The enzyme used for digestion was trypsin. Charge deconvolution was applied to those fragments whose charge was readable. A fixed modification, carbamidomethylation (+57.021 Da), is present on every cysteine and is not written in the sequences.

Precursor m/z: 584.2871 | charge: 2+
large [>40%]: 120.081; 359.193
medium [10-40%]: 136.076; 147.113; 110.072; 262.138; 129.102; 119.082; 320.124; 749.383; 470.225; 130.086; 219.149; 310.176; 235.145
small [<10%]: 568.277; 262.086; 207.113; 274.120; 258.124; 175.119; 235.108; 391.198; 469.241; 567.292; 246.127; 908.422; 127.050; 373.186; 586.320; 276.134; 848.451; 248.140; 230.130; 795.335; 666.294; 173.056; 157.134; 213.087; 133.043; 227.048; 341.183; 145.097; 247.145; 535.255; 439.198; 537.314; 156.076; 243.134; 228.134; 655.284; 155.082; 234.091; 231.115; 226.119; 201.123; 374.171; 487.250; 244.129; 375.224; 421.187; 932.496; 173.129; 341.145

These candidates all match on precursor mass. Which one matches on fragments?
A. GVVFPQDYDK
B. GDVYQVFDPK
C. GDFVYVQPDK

Which one? C, GDFVYVQPDK. b and y ions with a match: 2 for A, 3 for B and 9 for C.

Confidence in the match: almost certain
Assigned peaks: 120.081 [imm F]; 129.102 [y1-18]; 130.086 [y1-17]; 136.076 [imm Y]; 147.113 [y1]; 173.056 [b2]; 213.087 [PD internal]; 219.149 [FV-28 internal]; 226.119 [QP internal]; 228.134 [VQ internal]; 244.129 [y2-18]; 247.145 [FV internal]; 262.138 [y2]; 320.124 [b3]; 341.145 [QPD internal]; 341.183 [y3-18]; 359.193 [y3]; 391.198 [YVQ internal]; 469.241 [y4-18]; 470.225 [y4-17]; 487.250 [y4]; 586.320 [y5]; 749.383 [y6]; 848.451 [y7]